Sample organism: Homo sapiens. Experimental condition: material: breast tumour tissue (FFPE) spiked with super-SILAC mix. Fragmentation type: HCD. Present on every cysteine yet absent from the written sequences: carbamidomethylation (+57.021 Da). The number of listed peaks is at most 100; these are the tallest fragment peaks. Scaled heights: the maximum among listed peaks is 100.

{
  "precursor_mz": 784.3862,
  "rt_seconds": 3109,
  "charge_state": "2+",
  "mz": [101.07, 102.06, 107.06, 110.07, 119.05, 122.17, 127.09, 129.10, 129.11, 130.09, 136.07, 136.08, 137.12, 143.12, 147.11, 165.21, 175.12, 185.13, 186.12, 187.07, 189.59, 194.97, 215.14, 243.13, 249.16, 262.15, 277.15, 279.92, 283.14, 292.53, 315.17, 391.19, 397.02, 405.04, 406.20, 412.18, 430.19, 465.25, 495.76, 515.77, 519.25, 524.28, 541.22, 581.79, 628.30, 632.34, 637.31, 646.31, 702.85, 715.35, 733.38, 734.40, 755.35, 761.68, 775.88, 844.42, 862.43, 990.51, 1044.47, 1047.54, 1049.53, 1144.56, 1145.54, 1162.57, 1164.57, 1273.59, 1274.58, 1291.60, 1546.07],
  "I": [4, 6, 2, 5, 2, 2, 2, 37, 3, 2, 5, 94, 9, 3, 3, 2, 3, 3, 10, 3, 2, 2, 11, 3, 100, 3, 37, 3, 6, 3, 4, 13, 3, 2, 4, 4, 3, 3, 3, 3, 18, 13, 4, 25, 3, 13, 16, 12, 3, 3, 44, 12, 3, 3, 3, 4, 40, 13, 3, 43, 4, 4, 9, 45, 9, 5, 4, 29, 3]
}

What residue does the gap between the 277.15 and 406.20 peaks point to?
The residue matching the gap of 129.05 is glutamate (E), residue mass 129.04.

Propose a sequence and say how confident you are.
YLEN[Deamidated]GKETLQRTD 99%

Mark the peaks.
Q immonium at 101.07; E immonium at 102.06; Y immonium at 136.08; internal-GK at 186.12; internal-TL at 215.14; internal-LE at 243.13; a2 at 249.16; b2 at 277.15; internal-GKE at 315.17; y3 at 391.19; b3 at 406.20; internal-EN[Deamidated]GK at 430.19; y8++ at 495.76; y9-NH3++ at 515.77; y4 at 519.25; y9++ at 524.28; y10++ at 581.79; y5 at 632.34; y11-H2O++ at 637.31; y11++ at 646.31; y12++ at 702.85; y6 at 733.38; precursor-NH3++ at 775.88; y7-H2O at 844.42; y7 at 862.43; y8 at 990.51; y9 at 1047.54; y10-H2O at 1144.56; y10-NH3 at 1145.54; y10 at 1162.57; y11-H2O at 1273.59; y11-NH3 at 1274.58; y11 at 1291.60

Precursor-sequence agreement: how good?
The m/z calculates to 784.3836, so the error is +3.4 ppm.

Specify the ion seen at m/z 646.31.
The peak at m/z 646.31 is assigned to y11++, which represents the last 11 residues (ENGKETLQRTD), charge 2+.